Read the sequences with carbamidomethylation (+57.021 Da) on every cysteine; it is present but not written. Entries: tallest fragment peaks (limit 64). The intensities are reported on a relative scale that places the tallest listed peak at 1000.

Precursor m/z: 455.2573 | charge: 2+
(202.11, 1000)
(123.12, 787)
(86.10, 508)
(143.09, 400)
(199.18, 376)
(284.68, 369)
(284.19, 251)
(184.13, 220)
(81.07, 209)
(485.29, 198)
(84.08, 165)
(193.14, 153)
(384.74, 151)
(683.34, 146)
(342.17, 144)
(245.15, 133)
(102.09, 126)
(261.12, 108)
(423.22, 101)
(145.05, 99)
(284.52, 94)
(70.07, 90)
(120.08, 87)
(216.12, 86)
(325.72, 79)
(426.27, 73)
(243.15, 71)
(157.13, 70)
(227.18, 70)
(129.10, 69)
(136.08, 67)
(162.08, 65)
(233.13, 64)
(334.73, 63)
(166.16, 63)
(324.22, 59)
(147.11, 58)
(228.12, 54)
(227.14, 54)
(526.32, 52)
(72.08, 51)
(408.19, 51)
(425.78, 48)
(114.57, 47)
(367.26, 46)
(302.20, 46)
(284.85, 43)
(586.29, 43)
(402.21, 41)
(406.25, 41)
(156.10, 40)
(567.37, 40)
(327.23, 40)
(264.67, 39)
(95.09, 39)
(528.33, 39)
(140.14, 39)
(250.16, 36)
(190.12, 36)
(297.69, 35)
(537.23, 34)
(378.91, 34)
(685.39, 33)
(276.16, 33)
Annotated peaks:
P immonium 70.07
K-NH3 immonium 84.08
L/I immonium 86.10
F immonium 120.08
y1-H2O 129.10
Y immonium 136.08
y1 147.11
a2 199.18
b2 227.18
y2 276.16
y5^2 342.17
int(PYF) 408.19
y3 423.22
int(PYFE) 537.23
y4 586.29
y5 683.34
Top candidate: IIPYFEK (near certain, 98%)
Modifications: none
Elemental formula: C46H68N8O11
Theoretical neutral mass: 908.5008 Da
Protein: L-type lectin-like domain-containing protein (Esi_0025_0050, D7FTE2)
Location: 61-67
Taxon: Ectocarpus siliculosus
Precursor neutral mass: 908.500 Da
Residues the ladder does not order: none

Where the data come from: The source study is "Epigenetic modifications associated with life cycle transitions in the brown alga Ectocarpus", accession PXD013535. This one is from Ectocarpus siliculosus. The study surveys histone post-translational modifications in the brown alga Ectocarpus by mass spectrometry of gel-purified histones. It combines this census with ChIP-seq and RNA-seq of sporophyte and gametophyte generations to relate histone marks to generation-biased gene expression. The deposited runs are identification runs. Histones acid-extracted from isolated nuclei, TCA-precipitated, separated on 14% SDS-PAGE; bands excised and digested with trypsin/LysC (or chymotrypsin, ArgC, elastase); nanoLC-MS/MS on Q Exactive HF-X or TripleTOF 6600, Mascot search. Sample details: strain: Ec32; material: histones from isolated nuclei; extract: acid-extracted histones, SDS-PAGE gel band, protease digest. Proteolytic enzyme: trypsin. Run on Q Exactive HF-X, fragmented with HCD.